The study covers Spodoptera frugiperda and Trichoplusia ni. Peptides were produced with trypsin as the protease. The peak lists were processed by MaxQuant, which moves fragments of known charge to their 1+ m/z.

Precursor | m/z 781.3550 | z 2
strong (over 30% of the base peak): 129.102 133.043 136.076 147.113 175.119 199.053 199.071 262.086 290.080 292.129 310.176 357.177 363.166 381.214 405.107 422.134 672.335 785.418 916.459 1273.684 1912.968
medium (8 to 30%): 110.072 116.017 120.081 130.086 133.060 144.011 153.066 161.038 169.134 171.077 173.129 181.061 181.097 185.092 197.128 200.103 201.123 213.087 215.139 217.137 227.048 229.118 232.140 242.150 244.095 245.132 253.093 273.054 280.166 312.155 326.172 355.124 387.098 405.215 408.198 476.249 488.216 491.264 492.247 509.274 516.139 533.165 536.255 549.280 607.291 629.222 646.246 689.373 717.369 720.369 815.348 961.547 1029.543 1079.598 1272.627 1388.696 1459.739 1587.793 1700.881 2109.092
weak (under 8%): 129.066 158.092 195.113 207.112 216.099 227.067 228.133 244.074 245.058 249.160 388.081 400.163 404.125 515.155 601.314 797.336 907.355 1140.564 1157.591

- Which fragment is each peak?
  {"129.102": "y1-H2O", "130.086": "y1-NH3", "133.043": "a1", "136.076": "imm. Y", "147.113": "y1", "200.103": "int. QA", "216.099": "int. DQ-CO", "217.137": "int. LM-CO", "242.150": "int. QL", "244.095": "int. DQ", "245.132": "int. LM", "262.086": "a2", "290.080": "b2", "292.129": "int. YQ", "310.176": "y2", "357.177": "int. DQL", "363.166": "int. YQA", "381.214": "y3", "387.098": "b3-H2O", "405.107": "b3", "405.215": "int. IYQ", "408.198": "int. MIY", "476.249": "int. IYQA", "488.216": "int. DQLM", "491.264": "y4-H2O", "492.247": "y4-NH3", "509.274": "y4", "515.155": "b4-H2O", "516.139": "b4-NH3", "533.165": "b4", "536.255": "int. MIYQ", "629.222": "b5-NH3", "646.246": "b5", "672.335": "y5", "785.418": "y6", "916.459": "y7", "1029.543": "y8", "1140.564": "y9-NH3", "1157.591": "y9", "1272.627": "y10"}

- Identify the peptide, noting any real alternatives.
  C[Carbamidomethyl]EDQLMIYQAYK
Chance of being right: 99%

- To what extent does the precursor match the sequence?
  The theoretical m/z is 781.3549, which gives an error of +0.1 ppm.

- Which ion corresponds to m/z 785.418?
  That peak, m/z 785.418, is y6: the last 6 residues (IYQAYK), charge 1+.

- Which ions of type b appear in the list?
  b2, b3, b4 and b5.

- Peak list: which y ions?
  y1, y2, y3, y4, y5, y6, y7, y8, y9 and y10.